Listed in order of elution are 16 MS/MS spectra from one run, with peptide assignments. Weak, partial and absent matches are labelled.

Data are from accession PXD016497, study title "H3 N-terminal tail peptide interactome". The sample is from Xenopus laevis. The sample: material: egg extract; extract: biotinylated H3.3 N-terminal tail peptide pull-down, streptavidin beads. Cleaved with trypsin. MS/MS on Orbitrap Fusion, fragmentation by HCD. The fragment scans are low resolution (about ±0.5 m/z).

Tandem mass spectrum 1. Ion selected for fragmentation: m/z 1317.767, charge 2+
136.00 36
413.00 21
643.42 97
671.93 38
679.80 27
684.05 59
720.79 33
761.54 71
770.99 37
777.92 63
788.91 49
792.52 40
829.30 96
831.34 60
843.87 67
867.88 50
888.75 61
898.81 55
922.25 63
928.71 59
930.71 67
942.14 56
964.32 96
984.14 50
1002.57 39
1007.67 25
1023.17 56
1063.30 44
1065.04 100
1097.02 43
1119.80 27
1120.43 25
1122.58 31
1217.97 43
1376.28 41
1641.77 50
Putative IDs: unknown

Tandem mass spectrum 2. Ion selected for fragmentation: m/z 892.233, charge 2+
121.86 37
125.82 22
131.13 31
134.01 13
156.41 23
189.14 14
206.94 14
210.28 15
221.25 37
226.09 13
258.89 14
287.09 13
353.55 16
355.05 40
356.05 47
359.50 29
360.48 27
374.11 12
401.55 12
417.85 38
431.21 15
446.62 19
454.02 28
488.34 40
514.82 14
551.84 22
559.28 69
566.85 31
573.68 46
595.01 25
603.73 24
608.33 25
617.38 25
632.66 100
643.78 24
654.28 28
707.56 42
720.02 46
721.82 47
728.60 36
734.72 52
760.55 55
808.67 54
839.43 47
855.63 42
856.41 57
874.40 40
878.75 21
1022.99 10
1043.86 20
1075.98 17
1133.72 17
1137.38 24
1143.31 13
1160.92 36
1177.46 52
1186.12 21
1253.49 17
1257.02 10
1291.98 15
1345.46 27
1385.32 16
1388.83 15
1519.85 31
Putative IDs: no confident match

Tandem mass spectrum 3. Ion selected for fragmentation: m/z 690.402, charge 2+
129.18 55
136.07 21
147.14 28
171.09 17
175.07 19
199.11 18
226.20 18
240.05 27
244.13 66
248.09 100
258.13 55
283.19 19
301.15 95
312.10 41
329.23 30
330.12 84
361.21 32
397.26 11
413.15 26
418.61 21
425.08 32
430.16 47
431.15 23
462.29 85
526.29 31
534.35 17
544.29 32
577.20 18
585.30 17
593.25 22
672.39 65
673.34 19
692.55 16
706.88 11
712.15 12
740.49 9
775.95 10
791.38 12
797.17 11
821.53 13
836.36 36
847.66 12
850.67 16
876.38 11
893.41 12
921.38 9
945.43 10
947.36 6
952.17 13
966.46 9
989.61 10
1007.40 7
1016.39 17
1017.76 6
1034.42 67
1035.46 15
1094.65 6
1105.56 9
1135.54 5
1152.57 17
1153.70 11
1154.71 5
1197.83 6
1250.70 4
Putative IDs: no confident match

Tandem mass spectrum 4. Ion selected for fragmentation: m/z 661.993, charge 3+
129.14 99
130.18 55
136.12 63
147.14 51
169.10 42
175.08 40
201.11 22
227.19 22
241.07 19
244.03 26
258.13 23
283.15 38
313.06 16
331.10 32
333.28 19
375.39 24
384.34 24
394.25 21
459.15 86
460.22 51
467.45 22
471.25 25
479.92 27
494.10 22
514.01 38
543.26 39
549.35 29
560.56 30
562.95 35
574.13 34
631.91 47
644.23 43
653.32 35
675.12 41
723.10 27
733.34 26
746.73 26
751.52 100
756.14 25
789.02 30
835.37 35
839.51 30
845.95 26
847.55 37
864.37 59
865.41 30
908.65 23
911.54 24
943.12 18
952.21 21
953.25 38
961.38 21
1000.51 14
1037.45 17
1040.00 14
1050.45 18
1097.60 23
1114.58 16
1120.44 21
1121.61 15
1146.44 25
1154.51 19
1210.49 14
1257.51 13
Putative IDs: no peptide assigned

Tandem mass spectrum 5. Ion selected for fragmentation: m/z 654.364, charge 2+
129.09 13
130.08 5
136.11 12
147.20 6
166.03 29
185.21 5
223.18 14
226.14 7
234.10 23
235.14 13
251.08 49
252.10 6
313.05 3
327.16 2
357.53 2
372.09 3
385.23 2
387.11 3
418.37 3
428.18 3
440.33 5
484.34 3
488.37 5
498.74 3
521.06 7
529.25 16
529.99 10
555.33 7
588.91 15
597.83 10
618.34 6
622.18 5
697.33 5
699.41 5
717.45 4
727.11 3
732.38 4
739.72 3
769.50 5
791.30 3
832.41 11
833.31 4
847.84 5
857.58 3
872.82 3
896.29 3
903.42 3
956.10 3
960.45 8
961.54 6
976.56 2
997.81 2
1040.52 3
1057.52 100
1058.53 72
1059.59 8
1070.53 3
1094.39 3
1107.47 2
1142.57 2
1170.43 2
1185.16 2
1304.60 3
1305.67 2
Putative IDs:
* IHPQTIISGWR | 90%
Peak annotations:
129.09 13 unassigned
130.08 5 unassigned
136.11 12 unassigned
147.20 6 unassigned
166.03 29 unassigned
185.21 5 unassigned
223.18 14 a2
226.14 7 unassigned
234.10 23 b2-NH3
235.14 13 unassigned
251.08 49 b2
252.10 6 unassigned
313.05 3 unassigned
327.16 2 unassigned
357.53 2 unassigned
372.09 3 unassigned
385.23 2 unassigned
387.11 3 unassigned
418.37 3 unassigned
428.18 3 unassigned
440.33 5 unassigned
484.34 3 unassigned
488.37 5 unassigned
498.74 3 unassigned
521.06 7 unassigned
529.25 16 y9^2+
529.99 10 unassigned
555.33 7 unassigned
588.91 15 y10-H2O^2+
597.83 10 y10^2+
618.34 6 y5
622.18 5 unassigned
697.33 5 unassigned
699.41 5 unassigned
717.45 4 unassigned
727.11 3 unassigned
732.38 4 unassigned
739.72 3 unassigned
769.50 5 unassigned
791.30 3 unassigned
832.41 11 y7
833.31 4 y7 M+1
847.84 5 unassigned
857.58 3 unassigned
872.82 3 unassigned
896.29 3 unassigned
903.42 3 unassigned
956.10 3 unassigned
960.45 8 y8
961.54 6 y8 M+1
976.56 2 unassigned
997.81 2 unassigned
1040.52 3 y9-NH3
1057.52 100 y9
1058.53 72 y9 M+1
1059.59 8 unassigned
1070.53 3 unassigned
1094.39 3 unassigned
1107.47 2 unassigned
1142.57 2 unassigned
1170.43 2 unassigned
1185.16 2 unassigned
1304.60 3 unassigned
1305.67 2 unassigned

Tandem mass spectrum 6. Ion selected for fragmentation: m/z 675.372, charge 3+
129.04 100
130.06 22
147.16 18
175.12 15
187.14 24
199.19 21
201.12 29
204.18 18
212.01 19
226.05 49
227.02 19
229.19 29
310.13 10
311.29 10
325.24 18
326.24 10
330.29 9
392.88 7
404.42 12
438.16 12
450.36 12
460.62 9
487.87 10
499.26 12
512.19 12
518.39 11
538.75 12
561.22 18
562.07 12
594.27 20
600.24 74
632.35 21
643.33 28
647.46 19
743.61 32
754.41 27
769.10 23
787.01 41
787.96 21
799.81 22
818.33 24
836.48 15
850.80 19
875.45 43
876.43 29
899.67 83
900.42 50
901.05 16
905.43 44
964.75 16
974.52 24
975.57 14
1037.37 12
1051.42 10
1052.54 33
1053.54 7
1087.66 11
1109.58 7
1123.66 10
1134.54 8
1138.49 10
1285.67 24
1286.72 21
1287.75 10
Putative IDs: no confident match

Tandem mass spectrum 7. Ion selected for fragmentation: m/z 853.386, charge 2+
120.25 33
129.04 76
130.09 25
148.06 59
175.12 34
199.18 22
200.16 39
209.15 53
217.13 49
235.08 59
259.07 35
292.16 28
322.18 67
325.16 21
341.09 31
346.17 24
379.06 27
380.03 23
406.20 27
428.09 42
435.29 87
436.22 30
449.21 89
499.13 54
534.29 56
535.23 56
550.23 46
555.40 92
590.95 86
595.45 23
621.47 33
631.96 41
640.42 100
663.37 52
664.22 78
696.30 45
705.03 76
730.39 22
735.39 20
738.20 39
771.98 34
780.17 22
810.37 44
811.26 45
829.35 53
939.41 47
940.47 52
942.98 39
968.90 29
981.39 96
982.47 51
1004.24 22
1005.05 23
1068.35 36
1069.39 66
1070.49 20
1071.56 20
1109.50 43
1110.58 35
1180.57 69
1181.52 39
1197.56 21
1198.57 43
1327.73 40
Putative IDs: no peptide assigned

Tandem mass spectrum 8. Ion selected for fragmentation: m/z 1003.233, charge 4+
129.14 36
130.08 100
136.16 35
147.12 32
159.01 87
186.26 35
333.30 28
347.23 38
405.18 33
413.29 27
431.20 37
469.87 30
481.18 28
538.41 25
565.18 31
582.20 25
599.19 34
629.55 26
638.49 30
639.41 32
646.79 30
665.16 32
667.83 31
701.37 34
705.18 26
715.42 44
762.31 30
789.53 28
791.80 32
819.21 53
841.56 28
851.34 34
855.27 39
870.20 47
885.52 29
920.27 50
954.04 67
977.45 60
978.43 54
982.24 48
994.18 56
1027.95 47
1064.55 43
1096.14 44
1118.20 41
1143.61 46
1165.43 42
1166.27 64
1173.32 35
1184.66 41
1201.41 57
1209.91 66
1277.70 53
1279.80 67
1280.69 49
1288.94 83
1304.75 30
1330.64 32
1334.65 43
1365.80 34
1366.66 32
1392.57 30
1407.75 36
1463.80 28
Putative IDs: not identified

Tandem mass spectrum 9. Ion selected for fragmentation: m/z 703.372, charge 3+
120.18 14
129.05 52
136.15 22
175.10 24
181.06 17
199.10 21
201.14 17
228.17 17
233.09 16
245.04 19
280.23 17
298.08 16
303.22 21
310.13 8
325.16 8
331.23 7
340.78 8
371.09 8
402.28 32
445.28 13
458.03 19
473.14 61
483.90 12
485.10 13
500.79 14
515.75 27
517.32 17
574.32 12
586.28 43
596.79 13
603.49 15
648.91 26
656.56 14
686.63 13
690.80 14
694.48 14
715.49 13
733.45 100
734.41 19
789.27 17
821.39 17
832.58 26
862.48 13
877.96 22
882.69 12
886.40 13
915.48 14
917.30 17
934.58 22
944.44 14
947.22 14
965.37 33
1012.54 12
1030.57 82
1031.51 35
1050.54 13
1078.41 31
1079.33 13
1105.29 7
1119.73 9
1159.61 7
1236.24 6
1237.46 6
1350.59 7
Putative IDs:
* IKSEYDGDGIPTVFIAVAGR | 98%
Peak annotations:
120.18 14 immonium F
129.05 52 unassigned
136.15 22 immonium Y
175.10 24 y1
181.06 17 unassigned
199.10 21 unassigned
201.14 17 unassigned
228.17 17 unassigned
233.09 16 unassigned
245.04 19 unassigned
280.23 17 unassigned
298.08 16 unassigned
303.22 21 y3
310.13 8 unassigned
325.16 8 unassigned
331.23 7 unassigned
340.78 8 unassigned
371.09 8 unassigned
402.28 32 y4
445.28 13 unassigned
458.03 19 b4
473.14 61 y5
483.90 12 unassigned
485.10 13 unassigned
500.79 14 unassigned
515.75 27 y10^2+
517.32 17 unassigned
574.32 12 unassigned
586.28 43 y6
596.79 13 unassigned
603.49 15 unassigned
648.91 26 unassigned
656.56 14 unassigned
686.63 13 unassigned
690.80 14 unassigned
694.48 14 unassigned
715.49 13 y7-H2O
733.45 100 y7
734.41 19 y7 M+1
789.27 17 unassigned
821.39 17 unassigned
832.58 26 y8
862.48 13 unassigned
877.96 22 unassigned
882.69 12 unassigned
886.40 13 unassigned
915.48 14 y9-H2O
917.30 17 unassigned
934.58 22 unassigned
944.44 14 unassigned
947.22 14 unassigned
965.37 33 b9
1012.54 12 unassigned
1030.57 82 y10
1031.51 35 y10 M+1
1050.54 13 unassigned
1078.41 31 b10
1079.33 13 b10 M+1
1105.29 7 unassigned
1119.73 9 unassigned
1159.61 7 unassigned
1236.24 6 unassigned
1237.46 6 unassigned
1350.59 7 unassigned

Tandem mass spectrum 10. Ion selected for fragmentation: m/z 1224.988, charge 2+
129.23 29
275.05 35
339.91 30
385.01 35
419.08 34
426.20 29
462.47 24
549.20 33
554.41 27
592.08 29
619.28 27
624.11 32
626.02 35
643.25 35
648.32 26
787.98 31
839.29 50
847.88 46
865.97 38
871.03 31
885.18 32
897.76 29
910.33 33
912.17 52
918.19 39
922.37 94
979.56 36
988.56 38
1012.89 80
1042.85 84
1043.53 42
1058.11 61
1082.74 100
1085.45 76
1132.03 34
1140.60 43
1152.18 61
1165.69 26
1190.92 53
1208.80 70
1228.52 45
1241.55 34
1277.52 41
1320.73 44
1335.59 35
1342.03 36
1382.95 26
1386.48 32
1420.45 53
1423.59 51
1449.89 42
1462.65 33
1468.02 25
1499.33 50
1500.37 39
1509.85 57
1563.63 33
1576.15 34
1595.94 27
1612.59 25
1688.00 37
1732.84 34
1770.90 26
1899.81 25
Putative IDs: unidentified

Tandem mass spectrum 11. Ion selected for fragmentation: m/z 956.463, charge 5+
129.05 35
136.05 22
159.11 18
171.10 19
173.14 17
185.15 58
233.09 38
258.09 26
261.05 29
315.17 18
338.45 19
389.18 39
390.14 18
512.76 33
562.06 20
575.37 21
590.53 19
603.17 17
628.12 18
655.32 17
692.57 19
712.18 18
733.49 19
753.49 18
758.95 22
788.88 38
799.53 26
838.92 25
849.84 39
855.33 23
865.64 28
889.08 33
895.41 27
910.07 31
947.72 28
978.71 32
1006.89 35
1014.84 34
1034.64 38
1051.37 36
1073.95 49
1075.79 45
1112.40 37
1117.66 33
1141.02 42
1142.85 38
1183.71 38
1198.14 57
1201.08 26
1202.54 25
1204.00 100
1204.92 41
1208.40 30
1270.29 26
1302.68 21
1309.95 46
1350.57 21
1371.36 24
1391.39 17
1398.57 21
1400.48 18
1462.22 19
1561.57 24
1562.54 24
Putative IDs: unknown

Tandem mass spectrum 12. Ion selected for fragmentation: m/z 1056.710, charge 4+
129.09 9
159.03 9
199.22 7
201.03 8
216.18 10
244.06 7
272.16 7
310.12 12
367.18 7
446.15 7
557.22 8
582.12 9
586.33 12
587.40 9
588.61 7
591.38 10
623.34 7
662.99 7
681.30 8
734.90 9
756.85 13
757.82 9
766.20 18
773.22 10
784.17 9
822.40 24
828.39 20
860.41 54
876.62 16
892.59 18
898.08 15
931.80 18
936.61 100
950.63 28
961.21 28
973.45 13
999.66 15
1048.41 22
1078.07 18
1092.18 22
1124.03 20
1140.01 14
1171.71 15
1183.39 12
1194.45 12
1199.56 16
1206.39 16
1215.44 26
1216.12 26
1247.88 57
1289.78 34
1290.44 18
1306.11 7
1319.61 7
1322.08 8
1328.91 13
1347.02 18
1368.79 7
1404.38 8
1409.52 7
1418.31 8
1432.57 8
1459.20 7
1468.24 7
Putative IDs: no peptide assigned

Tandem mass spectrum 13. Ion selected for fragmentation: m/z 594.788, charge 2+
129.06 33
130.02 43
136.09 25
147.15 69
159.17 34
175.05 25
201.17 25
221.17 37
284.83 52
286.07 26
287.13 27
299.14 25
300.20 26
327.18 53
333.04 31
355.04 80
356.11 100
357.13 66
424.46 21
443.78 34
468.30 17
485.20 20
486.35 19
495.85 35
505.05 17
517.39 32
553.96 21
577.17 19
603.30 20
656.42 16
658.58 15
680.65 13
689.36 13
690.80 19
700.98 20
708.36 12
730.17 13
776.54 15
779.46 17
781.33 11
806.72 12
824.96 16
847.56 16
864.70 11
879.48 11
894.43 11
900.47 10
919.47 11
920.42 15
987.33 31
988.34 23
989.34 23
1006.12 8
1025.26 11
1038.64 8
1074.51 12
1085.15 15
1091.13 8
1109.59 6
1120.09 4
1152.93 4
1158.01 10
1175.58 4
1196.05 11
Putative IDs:
* EAWGDLPSWK | 40%
Peak annotations:
129.06 33 y1-H2O
130.02 43 unassigned
136.09 25 unassigned
147.15 69 y1
159.17 34 immonium W
175.05 25 unassigned
201.17 25 b2
221.17 37 unassigned
284.83 52 unassigned
286.07 26 unassigned
287.13 27 unassigned
299.14 25 unassigned
300.20 26 unassigned
327.18 53 unassigned
333.04 31 y2
355.04 80 unassigned
356.11 100 unassigned
357.13 66 unassigned
424.46 21 unassigned
443.78 34 unassigned
468.30 17 unassigned
485.20 20 unassigned
486.35 19 unassigned
495.85 35 unassigned
505.05 17 unassigned
517.39 32 y4
553.96 21 unassigned
577.17 19 unassigned
603.30 20 unassigned
656.42 16 unassigned
658.58 15 unassigned
680.65 13 unassigned
689.36 13 unassigned
690.80 19 unassigned
700.98 20 unassigned
708.36 12 unassigned
730.17 13 unassigned
776.54 15 unassigned
779.46 17 unassigned
781.33 11 unassigned
806.72 12 unassigned
824.96 16 unassigned
847.56 16 unassigned
864.70 11 unassigned
879.48 11 unassigned
894.43 11 unassigned
900.47 10 unassigned
919.47 11 unassigned
920.42 15 unassigned
987.33 31 unassigned
988.34 23 unassigned
989.34 23 unassigned
1006.12 8 unassigned
1025.26 11 unassigned
1038.64 8 unassigned
1074.51 12 unassigned
1085.15 15 unassigned
1091.13 8 unassigned
1109.59 6 unassigned
1120.09 4 unassigned
1152.93 4 unassigned
1158.01 10 unassigned
1175.58 4 unassigned
1196.05 11 unassigned

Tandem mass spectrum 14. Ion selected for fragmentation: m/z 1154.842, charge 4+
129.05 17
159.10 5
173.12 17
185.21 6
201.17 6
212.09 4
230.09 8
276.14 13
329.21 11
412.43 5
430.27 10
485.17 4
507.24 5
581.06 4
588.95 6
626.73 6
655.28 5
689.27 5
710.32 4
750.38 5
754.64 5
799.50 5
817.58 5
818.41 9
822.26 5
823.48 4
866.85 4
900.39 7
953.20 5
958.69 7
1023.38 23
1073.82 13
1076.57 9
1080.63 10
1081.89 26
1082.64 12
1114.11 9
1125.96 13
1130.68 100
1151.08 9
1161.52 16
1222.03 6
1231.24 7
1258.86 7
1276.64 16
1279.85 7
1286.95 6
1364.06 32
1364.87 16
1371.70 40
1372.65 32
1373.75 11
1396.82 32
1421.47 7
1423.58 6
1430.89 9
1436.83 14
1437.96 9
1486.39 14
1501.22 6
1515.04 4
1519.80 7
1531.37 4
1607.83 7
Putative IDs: no peptide assigned

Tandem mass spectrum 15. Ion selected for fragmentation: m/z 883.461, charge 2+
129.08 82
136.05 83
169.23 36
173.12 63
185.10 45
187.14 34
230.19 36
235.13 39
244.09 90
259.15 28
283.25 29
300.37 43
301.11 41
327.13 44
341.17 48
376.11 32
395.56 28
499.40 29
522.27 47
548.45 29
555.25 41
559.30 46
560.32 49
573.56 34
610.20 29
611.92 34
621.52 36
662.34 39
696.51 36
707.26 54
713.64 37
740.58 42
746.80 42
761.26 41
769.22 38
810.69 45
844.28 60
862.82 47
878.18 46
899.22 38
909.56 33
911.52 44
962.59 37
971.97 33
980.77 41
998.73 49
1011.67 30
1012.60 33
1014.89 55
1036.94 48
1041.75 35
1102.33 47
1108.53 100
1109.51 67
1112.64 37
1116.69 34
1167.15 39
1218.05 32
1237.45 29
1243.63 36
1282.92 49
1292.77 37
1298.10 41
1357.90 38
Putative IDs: unassigned

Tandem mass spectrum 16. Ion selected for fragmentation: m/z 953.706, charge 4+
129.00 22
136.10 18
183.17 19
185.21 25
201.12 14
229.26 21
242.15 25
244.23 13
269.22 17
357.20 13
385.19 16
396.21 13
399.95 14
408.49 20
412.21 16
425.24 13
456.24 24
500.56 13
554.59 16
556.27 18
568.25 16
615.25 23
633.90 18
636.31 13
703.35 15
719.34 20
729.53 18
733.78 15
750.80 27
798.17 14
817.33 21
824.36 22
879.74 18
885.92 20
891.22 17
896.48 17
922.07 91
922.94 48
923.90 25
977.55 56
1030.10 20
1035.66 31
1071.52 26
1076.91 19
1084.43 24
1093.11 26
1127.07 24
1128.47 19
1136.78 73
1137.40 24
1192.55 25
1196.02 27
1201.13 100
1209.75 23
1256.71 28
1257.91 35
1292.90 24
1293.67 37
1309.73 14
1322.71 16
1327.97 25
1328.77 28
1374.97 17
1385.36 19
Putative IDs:
* IDPMSEAAQTLAALQSDVQPVGHDYVEEVRNDEGK | 90%
Peak annotations:
129.00 22 unassigned
136.10 18 immonium Y
183.17 19 unassigned
185.21 25 unassigned
201.12 14 a2
229.26 21 b2 or b4^2+
242.15 25 unassigned
244.23 13 unassigned
269.22 17 unassigned
357.20 13 unassigned
385.19 16 unassigned
396.21 13 unassigned
399.95 14 unassigned
408.49 20 unassigned
412.21 16 unassigned
425.24 13 unassigned
456.24 24 unassigned
500.56 13 unassigned
554.59 16 unassigned
556.27 18 unassigned
568.25 16 unassigned
615.25 23 unassigned
633.90 18 unassigned
636.31 13 unassigned
703.35 15 unassigned
719.34 20 unassigned
729.53 18 unassigned
733.78 15 unassigned
750.80 27 unassigned
798.17 14 unassigned
817.33 21 y7
824.36 22 unassigned
879.74 18 unassigned
885.92 20 y24^3+
891.22 17 unassigned
896.48 17 unassigned
922.07 91 unassigned
922.94 48 unassigned
923.90 25 unassigned
977.55 56 unassigned
1030.10 20 unassigned
1035.66 31 y18^2+
1071.52 26 unassigned
1076.91 19 unassigned
1084.43 24 unassigned
1093.11 26 y19^2+
1127.07 24 unassigned
1128.47 19 unassigned
1136.78 73 y20^2+
1137.40 24 unassigned
1192.55 25 unassigned
1196.02 27 unassigned
1201.13 100 unassigned
1209.75 23 unassigned
1256.71 28 unassigned
1257.91 35 unassigned
1292.90 24 y23^2+
1293.67 37 unassigned
1309.73 14 unassigned
1322.71 16 unassigned
1327.97 25 unassigned
1328.77 28 unassigned
1374.97 17 unassigned
1385.36 19 unassigned